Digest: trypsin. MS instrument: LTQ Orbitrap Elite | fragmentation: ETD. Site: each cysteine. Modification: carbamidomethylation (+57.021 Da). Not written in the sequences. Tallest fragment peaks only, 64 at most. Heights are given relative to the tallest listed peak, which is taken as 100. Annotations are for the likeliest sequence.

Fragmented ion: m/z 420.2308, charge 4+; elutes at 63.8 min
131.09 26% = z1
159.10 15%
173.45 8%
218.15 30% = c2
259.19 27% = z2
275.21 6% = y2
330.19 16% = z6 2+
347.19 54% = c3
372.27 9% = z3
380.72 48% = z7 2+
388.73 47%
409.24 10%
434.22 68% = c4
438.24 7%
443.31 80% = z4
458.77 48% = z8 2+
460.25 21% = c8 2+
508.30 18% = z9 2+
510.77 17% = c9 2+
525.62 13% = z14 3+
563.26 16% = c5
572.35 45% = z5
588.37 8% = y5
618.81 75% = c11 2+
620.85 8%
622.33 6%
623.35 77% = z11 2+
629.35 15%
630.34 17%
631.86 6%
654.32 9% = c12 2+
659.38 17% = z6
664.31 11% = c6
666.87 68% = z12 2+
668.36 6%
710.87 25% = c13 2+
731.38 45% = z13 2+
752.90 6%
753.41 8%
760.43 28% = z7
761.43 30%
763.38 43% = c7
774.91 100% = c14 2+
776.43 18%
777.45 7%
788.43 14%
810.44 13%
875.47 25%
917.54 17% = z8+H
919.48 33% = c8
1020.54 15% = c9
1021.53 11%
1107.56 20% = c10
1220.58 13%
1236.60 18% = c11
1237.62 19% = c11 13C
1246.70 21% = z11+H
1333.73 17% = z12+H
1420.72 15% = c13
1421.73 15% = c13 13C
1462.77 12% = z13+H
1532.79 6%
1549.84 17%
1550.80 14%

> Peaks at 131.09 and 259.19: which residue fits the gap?
The distance between the peaks is 128.10, which fits the residue mass of lysine (K), 128.09.

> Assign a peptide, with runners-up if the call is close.
SIESETVRTSEAIKK, 0.99

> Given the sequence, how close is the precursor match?
The error is -0.2 ppm, given a calculated m/z of 420.2309.

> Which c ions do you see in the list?
c2, c3, c4, c5, c6, c7, c8, c9, c10, c11, c12, c13 and c14.

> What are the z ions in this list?
z1, z2, z3, z4, z5, z6, z7, z8, z9, z11, z12, z13 and z14.